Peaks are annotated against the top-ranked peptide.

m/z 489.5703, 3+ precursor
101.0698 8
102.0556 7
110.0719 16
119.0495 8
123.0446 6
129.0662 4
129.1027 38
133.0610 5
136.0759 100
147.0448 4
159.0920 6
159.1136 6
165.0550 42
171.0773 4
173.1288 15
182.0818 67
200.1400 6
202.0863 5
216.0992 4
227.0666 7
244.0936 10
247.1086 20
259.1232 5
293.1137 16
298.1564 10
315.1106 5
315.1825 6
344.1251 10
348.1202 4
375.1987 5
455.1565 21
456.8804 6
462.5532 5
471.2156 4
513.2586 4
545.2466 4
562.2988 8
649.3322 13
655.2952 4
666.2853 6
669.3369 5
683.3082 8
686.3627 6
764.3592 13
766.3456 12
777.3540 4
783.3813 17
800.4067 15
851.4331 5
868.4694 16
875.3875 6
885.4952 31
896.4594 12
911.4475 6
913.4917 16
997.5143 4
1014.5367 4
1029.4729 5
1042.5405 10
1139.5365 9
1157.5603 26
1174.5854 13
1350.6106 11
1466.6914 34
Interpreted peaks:
182.0818: y1 +Y
315.1825: b2 +KW
686.3627: b5 +KDQ
800.4067: b6 +N
913.4917: b7 +I
1042.5405: b8 +E
1157.5603: b9 +D
293.1137: y2-NH3
298.1564: b2-NH3
669.3369: b5-NH3
783.3813: b6-NH3
896.4594: b7-NH3
513.2586: b8-NH3++
885.4952: a7
1014.5367: a8
1466.6914: precursor
101.0698: immonium Q
102.0556: immonium E
136.0759: immonium Y
159.0920: immonium W
Candidates: {"KWKDQNIEDQY": "99%"}
Mods: none
Elemental formula: C65H95N17O22
Calculated mass: 1465.6838 Da
Mass error: +3.6 ppm
Matched intensity: 49%
Bond coverage: 7 of 10
Order taken from the database: K1-W2, K3-Q5

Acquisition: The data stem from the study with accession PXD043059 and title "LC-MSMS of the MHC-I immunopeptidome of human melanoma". The biological source of the sample is Homo sapiens. Experimental condition: extract: MHC class I immunoprecipitated peptides. Data were acquired on peptides that had not been treated with a protease. Data acquired on orbitrap.